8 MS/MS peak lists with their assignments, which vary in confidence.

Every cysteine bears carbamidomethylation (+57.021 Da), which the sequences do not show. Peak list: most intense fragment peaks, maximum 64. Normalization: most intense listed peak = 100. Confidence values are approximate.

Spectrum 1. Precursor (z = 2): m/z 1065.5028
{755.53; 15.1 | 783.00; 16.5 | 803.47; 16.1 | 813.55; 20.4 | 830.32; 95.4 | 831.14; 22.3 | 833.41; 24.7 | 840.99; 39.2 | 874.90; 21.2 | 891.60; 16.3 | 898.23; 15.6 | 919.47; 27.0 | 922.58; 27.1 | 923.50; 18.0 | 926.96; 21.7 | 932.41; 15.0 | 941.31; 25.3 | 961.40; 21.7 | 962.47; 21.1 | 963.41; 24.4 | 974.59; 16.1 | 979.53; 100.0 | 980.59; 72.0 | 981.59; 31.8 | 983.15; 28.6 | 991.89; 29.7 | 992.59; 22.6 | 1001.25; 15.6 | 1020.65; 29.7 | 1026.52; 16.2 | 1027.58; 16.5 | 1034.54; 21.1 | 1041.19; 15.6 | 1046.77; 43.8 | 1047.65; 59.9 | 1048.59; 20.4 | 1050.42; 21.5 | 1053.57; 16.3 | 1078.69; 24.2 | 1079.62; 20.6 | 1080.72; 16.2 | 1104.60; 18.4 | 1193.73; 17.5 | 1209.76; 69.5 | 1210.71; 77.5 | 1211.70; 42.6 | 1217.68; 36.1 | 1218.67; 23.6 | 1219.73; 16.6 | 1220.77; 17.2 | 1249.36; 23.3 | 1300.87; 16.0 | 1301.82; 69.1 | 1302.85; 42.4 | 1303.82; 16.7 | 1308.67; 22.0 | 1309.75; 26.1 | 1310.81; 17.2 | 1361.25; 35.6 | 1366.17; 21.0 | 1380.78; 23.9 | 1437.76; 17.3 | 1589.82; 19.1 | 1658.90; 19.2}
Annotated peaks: 923.50 is y9, 980.59 is y10 +G, 1079.62 is y11 +V, 1210.71 is y12 +M, 1309.75 is y13 +V, 1380.78 is y14 +A, 755.53 is y15++ +E, 919.47 is b8, 891.60 is a8, 981.59 is y10 M+1, 1080.72 is y11 M+1, 1211.70 is y12 M+1, 1310.81 is y13 M+1
Call: YLLDDEAVMVGGAN[+0.9840]HSHATK with an M+1 precursor - fair
Neutral mass: 2128.991 Da (M+1 peak)

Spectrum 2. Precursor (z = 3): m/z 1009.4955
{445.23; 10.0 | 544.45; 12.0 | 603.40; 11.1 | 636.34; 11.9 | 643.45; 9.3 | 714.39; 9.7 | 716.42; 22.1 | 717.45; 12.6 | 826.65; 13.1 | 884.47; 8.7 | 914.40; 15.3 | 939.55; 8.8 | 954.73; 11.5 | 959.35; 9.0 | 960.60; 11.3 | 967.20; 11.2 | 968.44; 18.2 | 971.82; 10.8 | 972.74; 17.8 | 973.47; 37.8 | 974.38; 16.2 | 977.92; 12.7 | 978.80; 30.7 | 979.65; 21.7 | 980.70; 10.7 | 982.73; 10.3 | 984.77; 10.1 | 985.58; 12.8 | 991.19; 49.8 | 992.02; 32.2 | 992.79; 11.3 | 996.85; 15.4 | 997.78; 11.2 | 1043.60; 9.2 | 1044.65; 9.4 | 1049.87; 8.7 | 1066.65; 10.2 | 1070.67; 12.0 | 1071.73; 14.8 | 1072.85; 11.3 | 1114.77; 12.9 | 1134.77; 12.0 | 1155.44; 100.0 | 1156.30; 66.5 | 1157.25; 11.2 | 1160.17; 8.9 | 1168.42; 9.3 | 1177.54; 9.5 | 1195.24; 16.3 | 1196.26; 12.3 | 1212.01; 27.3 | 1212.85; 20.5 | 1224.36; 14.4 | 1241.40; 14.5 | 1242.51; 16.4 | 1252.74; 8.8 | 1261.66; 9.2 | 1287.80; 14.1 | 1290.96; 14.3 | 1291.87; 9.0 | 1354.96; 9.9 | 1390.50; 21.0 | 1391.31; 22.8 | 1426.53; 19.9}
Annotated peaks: 445.23 is y4, 643.45 is y6 +VV, 714.39 is y7 +A, 914.40 is y9 +AE, 1043.60 is y10 +E, 1242.51 is y12 +QA, 1426.53 is y14 +LA, 826.65 is y16++ +PQ, 977.92 is y19++ +ESS, 1155.44 is y22++ +PAW, 1212.01 is y23++ +L, 716.42 is b6, 884.47 is b8 +PA, 991.19 is b18++, 717.45 is b6 M+1
Call: DAMWVLPAWESSPQLAQAEAEAVVQAAR with an M+2 precursor - tentative; else DAMWVLPAWESSPQ[+0.9840]LAQAEAEAVVQAAR with an M+1 precursor - speculative; else DAMWVLPAWESSPQLAQ[+0.9840]AEAEAVVQAAR with an M+1 precursor - speculative
Either deamidation, or the instrument picked a heavier isotope.
Neutral mass: 3025.465 Da (M+2 peak)

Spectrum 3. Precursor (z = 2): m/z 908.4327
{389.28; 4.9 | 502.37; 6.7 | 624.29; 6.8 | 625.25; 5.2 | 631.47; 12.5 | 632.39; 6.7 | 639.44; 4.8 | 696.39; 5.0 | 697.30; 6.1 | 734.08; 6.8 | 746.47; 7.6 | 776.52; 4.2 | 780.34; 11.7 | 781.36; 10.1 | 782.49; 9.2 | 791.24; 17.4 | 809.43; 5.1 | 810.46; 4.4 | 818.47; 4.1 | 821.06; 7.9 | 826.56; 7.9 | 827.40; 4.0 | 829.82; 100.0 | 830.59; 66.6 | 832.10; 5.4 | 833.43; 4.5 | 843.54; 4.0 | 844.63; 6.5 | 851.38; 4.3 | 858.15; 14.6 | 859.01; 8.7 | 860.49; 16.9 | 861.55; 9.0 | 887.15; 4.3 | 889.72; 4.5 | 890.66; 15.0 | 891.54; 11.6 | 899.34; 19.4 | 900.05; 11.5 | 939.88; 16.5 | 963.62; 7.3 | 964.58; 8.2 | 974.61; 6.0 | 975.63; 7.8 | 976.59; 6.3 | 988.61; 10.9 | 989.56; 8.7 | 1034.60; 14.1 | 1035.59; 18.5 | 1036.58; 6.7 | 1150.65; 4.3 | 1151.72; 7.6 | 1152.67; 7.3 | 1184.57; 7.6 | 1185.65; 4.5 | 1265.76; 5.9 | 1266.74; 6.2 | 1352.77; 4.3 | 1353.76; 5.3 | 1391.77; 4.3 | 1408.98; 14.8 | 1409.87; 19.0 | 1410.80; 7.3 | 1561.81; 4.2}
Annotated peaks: 389.28 is y3 +ITR, 502.37 is y4 +I, 631.47 is y5 +E, 746.47 is y6 +D, 860.49 is y7 +N, 988.61 is y8 +K, 1151.72 is y9 +Y, 1265.76 is y10 +N, 1352.77 is y11 +S, 734.08 is y12++ +N, 791.24 is y13++ +N, 826.56 is y14++ +A, 1184.57 is b10, 843.54 is y7-NH3, 809.43 is b7-H2O, 632.39 is y5 M+1, 861.55 is y7 M+1, 989.56 is y8 M+1, 1185.65 is b10 M+1
Call: YANNSNYKNDEIITR with an M+1 precursor - firm
Molecular formula: C77H119N23O28; Neutral mass: 1814.851 Da (M+1 peak); Stretches of unproven order: I13-R15

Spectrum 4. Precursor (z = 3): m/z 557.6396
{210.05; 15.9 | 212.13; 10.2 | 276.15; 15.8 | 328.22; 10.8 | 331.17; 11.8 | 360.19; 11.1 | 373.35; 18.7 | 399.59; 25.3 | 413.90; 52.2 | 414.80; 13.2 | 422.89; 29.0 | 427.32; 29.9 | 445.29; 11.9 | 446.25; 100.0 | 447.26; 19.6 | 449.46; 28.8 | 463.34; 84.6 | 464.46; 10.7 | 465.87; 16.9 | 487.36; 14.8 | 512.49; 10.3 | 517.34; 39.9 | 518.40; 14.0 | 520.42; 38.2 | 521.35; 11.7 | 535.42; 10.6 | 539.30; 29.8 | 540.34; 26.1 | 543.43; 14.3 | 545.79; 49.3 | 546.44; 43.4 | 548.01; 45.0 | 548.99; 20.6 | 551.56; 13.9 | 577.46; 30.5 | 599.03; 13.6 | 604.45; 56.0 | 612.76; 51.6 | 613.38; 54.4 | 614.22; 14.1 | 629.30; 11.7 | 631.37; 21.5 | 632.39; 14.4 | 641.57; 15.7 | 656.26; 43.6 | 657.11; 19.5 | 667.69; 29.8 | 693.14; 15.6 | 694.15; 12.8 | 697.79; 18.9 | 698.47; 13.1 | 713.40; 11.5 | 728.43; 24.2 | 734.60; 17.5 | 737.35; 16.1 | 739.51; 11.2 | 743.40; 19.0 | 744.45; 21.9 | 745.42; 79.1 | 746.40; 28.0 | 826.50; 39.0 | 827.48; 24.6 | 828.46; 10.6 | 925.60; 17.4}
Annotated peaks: 276.15 is y2 +TR, 446.25 is y4 +GI, 517.34 is y5 +A, 631.37 is y6 +N, 745.42 is y7 +N, 373.35 is y7++, 422.89 is y8++ +V, 713.40 is b6, 826.50 is b7 +L, 413.90 is b7++, 925.60 is b8 +V, 463.34 is b8++, 520.42 is b9++ +N, 577.46 is b10++ +N, 612.76 is b11++ +A, 641.57 is b12++ +G, 551.56 is precursor-H2O+++, 447.26 is y4 M+1, 518.40 is y5 M+1, 746.40 is y7 M+1, 827.48 is b7 M+1
Call: WGRVDVLVNNAGITR with an M+1 precursor - firm
Molecular formula: C73H120N24O21; Neutral mass: 1669.897 Da (M+1 peak); Stretches of unproven order: W1-V6, T14-R15

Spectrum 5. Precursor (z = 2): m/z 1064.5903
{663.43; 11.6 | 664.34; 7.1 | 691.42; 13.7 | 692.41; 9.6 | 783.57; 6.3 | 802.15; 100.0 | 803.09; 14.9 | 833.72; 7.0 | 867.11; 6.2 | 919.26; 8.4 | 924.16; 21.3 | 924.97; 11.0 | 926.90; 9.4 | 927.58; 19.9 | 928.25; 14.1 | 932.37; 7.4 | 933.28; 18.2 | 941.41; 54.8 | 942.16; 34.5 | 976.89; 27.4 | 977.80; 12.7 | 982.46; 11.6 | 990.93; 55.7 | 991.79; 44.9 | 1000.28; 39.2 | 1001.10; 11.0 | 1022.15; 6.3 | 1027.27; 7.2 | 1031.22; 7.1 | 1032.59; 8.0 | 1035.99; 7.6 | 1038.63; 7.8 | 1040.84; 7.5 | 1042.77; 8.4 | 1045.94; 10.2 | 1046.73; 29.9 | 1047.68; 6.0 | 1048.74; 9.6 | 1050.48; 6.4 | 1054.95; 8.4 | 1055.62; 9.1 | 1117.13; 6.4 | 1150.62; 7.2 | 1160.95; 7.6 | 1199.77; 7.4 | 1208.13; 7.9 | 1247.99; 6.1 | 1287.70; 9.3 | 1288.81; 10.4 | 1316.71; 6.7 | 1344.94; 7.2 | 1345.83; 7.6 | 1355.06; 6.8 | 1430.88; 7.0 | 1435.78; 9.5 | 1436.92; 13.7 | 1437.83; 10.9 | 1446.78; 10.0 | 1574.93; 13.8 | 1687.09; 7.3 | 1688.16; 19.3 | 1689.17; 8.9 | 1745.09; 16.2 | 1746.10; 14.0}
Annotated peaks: 1436.92 is y14, 1746.10 is y17 +IPV, 1000.28 is y19++ +RP, 691.42 is b7, 1345.83 is b14, 1446.78 is b15 +T, 1574.93 is b16 +Q, 1688.16 is b17 +L, 1745.09 is b18 +G, 663.43 is y6-H2O or a7, 1437.83 is y14 M+1, 1689.17 is b17 M+1
Call: AGRPIPVPGSGQQ[+0.9840]VTQLGHVK with an M+1 precursor - speculative; else AGRPIPVPGSGQQVTQLGHVK with an M+2 precursor - speculative; else AGRPIPVPGSGQ[+0.9840]QVTQLGHVK with an M+1 precursor - speculative; else AGRPIPVPGSGQQVTQ[+0.9840]LGHVK with an M+1 precursor - speculative
Either deamidation, or the instrument picked a heavier isotope.
Neutral mass: 2127.166 Da (M+1 peak)

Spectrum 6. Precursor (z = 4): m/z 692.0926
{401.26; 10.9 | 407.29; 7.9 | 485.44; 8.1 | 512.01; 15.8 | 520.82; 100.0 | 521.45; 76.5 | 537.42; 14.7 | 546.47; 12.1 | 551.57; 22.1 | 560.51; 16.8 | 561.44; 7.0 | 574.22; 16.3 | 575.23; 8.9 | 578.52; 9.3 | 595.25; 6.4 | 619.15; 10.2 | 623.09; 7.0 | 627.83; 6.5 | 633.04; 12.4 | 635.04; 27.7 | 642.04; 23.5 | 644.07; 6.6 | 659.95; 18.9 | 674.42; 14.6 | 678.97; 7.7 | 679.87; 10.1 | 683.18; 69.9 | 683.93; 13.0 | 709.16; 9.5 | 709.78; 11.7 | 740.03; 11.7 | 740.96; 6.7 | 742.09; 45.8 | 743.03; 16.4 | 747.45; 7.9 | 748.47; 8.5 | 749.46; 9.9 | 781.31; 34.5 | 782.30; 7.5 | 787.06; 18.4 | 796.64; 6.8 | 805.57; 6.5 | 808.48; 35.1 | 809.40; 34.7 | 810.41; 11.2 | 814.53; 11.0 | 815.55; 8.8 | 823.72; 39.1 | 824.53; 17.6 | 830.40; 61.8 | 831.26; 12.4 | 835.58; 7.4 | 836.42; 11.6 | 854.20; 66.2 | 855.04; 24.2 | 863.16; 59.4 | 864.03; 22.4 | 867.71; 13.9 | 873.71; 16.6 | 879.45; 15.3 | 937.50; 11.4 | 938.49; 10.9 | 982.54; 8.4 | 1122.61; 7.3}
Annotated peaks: 407.29 is y3 +FIK, 485.44 is y8++, 520.82 is y9++ +A, 578.52 is y10++ +D, 635.04 is y11++ +I, 742.09 is y13++ +TI, 823.72 is y14++ +Y, 595.25 is y15+++ +H, 747.45 is y18+++ +DRW, 781.31 is y19+++ +T, 830.40 is y20+++ +F, 879.45 is y21+++ +F, 982.54 is b7, 560.51 is b8++ +H, 642.04 is b9++ +Y, 805.57 is b12++ +TII, 863.16 is b13++ +D, 740.03 is b11-H2O++
Call: EFFTDRWHYTIIDAPGHRDFIK with an M+1 precursor - firm
Molecular formula: C130H182N34O34; Neutral mass: 2764.341 Da (M+1 peak); Stretches of unproven order: D5-W7, T10-I11, P15-D19, F20-K22

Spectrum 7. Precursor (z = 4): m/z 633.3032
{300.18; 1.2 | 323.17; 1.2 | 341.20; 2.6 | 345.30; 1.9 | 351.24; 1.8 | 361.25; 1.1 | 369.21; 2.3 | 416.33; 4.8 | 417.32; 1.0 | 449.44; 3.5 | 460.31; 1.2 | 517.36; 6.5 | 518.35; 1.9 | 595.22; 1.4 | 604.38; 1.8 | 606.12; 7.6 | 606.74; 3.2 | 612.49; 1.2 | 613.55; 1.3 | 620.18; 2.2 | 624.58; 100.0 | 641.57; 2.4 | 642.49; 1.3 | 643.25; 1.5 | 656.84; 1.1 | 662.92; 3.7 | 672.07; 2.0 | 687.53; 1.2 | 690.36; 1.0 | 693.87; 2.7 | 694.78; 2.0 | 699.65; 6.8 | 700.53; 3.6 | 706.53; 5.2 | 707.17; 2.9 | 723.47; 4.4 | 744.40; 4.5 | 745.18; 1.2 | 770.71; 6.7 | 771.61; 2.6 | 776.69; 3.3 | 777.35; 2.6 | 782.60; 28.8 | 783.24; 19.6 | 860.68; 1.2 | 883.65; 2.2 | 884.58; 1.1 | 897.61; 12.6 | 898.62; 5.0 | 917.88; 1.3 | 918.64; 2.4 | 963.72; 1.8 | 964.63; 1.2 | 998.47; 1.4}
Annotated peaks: 416.33 is y4, 517.36 is y5 +T, 782.60 is y20+++, 883.65 is b15++, 417.32 is y4 M+1, 518.35 is y5 M+1
Call: ALDIMFLLHAEHEMNCSTAAVR with an M+1 precursor - firm
Molecular formula: C108H173N31O33S3; Neutral mass: 2529.184 Da (M+1 peak); Stretches of unproven order: A1-L2, D3-N15, C16-S17, A19-R22

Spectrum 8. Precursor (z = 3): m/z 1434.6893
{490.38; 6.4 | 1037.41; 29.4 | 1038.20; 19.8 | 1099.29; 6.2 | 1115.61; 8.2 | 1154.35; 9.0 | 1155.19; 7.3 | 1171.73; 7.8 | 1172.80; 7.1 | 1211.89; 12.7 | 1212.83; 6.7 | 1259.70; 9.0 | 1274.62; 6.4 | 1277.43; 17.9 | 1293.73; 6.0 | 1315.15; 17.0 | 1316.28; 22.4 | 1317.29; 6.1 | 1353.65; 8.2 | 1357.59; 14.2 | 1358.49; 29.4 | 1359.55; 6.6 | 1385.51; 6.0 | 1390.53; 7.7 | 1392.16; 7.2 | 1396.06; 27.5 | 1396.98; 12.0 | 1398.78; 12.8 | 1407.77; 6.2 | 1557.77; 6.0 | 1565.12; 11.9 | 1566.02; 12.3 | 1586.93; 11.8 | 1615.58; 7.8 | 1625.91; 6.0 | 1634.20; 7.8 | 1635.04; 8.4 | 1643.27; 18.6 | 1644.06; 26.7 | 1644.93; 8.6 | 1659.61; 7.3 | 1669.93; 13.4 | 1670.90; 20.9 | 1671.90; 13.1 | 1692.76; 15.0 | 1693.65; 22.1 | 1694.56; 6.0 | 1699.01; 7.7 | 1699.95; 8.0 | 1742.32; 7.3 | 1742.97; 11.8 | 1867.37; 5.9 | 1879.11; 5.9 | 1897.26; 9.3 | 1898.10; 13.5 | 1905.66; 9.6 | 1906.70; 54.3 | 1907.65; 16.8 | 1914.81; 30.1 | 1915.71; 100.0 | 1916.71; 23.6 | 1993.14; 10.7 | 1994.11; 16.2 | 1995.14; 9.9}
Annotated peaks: 490.38 is y4, 1398.78 is y12, 1670.90 is y15 +SNA, 1994.11 is y18 +PII, 1357.59 is y23++, 1565.12 is y27++, 1643.27 is y29++ +GV, 1692.76 is y30++ +V, 1742.32 is y31++ +V, 1914.81 is y34++ +PTF, 1277.43 is y34+++, 1396.06 is y37+++ +KDI, 1171.73 is b11, 1586.93 is b15, 1154.35 is b20++, 1625.91 is b29++, 1385.51 is b37+++, 1293.73 is y11-H2O, 1879.11 is y17-H2O, 1897.26 is b34-H2O++ or y17, 1172.80 is b11 M+1, 1671.90 is y15 M+1, 1995.14 is y18 M+1
Call: DKDIPTFVVGVNEGDYKHEYPIISNASCTTN[+0.9840]CLAPFVK with an M+2 precursor - fair; else DKDIPTFVVGVNEGDYKHEYPIISN[+0.9840]ASCTTNCLAPFVK with an M+2 precursor - speculative; else DKDIPTFVVGVN[+0.9840]EGDYKHEYPIISNASCTTNCLAPFVK with an M+2 precursor - speculative
Neutral mass: 4301.046 Da (M+2 peak)

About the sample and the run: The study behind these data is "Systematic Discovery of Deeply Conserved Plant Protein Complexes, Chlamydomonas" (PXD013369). Organism(s): Chlamydomonas reinhardtii. Conditions of this sample: run type: fraction series; strain: UTEX 2337 (cell wall-less); material: whole cells; extract: nuclear extract (CelLytic PN kit); method: size exclusion fractionation (BioSep-SEC-s4000), Orbitrap Fusion; fraction: 34. Digestion protease: trypsin. Fragments were measured at unit resolution, so match them within 0.5 m/z.